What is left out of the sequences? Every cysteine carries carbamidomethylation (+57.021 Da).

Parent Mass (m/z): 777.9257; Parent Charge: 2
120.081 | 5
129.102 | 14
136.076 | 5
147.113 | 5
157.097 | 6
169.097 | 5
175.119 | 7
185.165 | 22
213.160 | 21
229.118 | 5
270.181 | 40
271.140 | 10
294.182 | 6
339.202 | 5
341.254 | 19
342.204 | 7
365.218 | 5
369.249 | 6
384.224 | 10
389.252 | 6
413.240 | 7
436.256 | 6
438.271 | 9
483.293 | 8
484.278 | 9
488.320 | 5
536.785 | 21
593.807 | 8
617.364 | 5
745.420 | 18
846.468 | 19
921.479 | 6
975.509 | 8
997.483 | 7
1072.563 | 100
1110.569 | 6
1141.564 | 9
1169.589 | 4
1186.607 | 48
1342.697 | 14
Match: VLGVNPETGAEVTLR
Est. probability: 99%
Formula: C67H115N19O23
Mass error: -2.9 ppm
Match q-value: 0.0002
Protein: DNA topoisomerase 1 (topA, A0ABX6ELX5)
Order not fixed by the main ion series: V1-L2, G9-A10, T13-L14
Ion assignments:
  129.102 internal GV-CO
  157.097 internal GV
  175.119 y1
  185.165 a2
  213.160 b2
  229.118 internal EV
  270.181 b3
  271.140 internal GVN
  341.254 a4
  369.249 b4
  384.224 internal LGVN
  389.252 y3
  483.293 b5
  488.320 y4
  536.785 y10^2
  593.807 y11^2
  617.364 y5
  745.420 y7
  846.468 y8
  975.509 y9
  1072.563 y10
  1169.589 y11-NH3
  1186.607 y11
  1342.697 y13

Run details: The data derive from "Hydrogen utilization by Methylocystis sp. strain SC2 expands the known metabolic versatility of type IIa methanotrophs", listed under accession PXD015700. organism=Methylocystis hydrogenophila. Sample conditions: strain: SC2; material: cells. Digestion enzyme: trypsin. Spectra from Q Exactive.